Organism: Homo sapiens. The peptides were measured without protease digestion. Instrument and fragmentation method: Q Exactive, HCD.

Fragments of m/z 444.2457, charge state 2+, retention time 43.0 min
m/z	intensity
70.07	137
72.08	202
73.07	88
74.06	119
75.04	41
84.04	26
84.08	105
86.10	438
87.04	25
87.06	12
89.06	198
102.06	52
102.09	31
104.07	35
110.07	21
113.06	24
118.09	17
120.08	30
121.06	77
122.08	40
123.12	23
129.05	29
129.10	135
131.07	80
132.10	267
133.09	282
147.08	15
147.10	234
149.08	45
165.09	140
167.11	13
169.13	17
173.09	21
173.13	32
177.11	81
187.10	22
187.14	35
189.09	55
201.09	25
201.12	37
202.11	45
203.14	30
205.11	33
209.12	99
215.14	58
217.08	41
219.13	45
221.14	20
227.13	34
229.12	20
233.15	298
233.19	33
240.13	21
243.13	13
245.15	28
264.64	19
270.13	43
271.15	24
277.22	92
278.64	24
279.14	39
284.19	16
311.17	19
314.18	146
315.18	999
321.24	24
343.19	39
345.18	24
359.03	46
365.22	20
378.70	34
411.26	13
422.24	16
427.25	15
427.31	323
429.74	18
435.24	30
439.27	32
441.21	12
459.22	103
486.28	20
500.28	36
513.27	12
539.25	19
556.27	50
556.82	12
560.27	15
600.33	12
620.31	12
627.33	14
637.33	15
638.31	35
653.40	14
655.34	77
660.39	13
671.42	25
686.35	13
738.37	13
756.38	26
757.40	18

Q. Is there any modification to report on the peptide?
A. No, there is none to report.

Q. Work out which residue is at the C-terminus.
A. Leucine or isoleucine (L/I)

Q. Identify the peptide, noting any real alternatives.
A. SEKNPVTL, probability 98%

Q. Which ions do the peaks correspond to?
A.
- 70.07: Imm-P
- 72.08: Imm-V
- 74.06: Imm-T
- 84.04: Imm-E-H2O
- 84.08: Imm-K-NH3
- 86.10: Imm-L/I
- 87.06: Imm-N
- 102.06: Imm-E
- 132.10: y1
- 189.09: a2
- 215.14: y2-H2O
- 217.08: b2
- 233.15: y2
- 270.13: b5-NH3^2+
- 278.64: b5^2+
- 311.17: int(NPV)
- 345.18: b3
- 378.70: b7^2+
- 411.26: y4-H2O
- 435.24: prec-H2O^2+
- 439.27: int(KNPV)
- 441.21: b4-H2O
- 459.22: b4
- 539.25: b5-NH3
- 556.27: b5
- 637.33: b6-H2O
- 638.31: b6-NH3
- 653.40: y6-H2O
- 655.34: b6
- 671.42: y6
- 738.37: b7-H2O

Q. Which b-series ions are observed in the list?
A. b2, b3, b4, b5, b6 and b7.

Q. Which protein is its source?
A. Spindle and kinetochore-associated protein 2 (SKA2, Q8WVK7), residues 39 to 46.

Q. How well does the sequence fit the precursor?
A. Calc. m/z 444.2453, error +1.0 ppm.

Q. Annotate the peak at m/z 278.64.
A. The peak at m/z 278.64 comes from b5^2+, that is, the first 5 residues (SEKNP), charge 2+.